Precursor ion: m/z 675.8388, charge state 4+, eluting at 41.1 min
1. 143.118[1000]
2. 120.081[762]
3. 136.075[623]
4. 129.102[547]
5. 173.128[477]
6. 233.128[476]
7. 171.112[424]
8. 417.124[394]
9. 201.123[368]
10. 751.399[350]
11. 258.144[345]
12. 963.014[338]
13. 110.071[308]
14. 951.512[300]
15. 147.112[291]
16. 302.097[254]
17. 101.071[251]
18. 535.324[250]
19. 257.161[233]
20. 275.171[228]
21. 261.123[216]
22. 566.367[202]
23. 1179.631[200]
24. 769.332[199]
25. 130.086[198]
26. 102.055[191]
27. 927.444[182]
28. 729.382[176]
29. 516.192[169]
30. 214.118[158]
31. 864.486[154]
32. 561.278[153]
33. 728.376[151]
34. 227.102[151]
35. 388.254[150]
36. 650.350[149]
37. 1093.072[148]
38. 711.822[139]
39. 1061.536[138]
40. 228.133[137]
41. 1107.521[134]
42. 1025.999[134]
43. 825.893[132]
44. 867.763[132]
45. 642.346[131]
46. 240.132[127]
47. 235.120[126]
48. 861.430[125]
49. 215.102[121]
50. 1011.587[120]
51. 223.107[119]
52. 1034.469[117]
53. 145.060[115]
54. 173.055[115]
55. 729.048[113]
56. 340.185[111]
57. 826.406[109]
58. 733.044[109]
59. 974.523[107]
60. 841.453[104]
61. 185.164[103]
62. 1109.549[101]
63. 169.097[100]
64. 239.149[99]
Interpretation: VN(+0.98)GEDPYPHKFHVDISLTDFIQK
Est. probability: 99%
Alternatives: -
Elemental formula: C124H182N30O38
Monoisotopic mass: 2699.3231 Da
Mass error: +1.1 ppm
Matched intensity: 54%
Protein match: Lysine--tRNA ligase (KARS1, Q15046)
Residues: 89-111
Measured neutral mass: 2699.326 Da
Order not shown by the fragments: G3-D5, P6-Y7, P8-H12, D14-I15
Peak annotations: 120.081 [immonium F], 136.075 [immonium Y], 129.102 [y1-H2O], 417.124 [int(N(+0.98)GED)], 751.399 [y6], 258.144 [y2-NH3], 963.014 [y16^2], 110.071 [immonium H], 951.512 [y8], 147.112 [y1], 302.097 [int(N(+0.98)GE)], 101.071 [immonium Q], 535.324 [y4], 257.161 [y2-H2O], 275.171 [y2], 1179.631 [y10], 130.086 [y1-NH3], 102.055 [immonium E], 729.382 [y18^3 isotope], 516.192 [b5], 864.486 [y7], 388.254 [y3], 650.350 [y5], 1093.072 [y18^2], 711.822 [b12^2], 1025.999 [b18^2], 867.763 [y22^3], 642.346 [y16^3], 215.102 [b2], 729.048 [y18^3]

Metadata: The sample comes from Homo sapiens. Digestion enzyme: trypsin. Fragmentation = HCD.